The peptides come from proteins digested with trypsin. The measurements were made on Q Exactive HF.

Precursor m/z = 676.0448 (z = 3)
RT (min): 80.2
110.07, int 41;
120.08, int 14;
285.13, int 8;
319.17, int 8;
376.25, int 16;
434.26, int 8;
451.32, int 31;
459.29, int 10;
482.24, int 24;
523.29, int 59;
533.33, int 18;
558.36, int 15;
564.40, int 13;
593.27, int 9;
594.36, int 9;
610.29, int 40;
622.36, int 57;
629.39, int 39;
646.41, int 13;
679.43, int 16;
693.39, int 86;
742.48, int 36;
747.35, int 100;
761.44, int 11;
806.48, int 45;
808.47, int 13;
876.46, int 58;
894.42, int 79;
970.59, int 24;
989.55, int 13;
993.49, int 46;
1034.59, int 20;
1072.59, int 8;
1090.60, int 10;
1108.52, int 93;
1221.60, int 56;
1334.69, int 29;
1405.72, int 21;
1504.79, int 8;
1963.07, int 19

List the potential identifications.
[TMTpro]-EVLDDLTQEDLK[TMTpro] [0.99]

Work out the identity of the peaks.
{"434.26": "b1", "451.32": "y1", "533.33": "b2", "564.40": "y2", "646.41": "b3", "679.43": "y3", "761.44": "b4", "808.47": "y4", "876.46": "b5", "989.55": "b6", "1072.59": "b7-H2O", "1090.60": "b7"}

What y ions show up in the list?
y1, y2, y3 and y4.

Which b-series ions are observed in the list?
b1, b2, b3, b4, b5, b6 and b7.

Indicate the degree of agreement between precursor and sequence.
A theoretical m/z of 676.0448 puts the error at -0.1 ppm.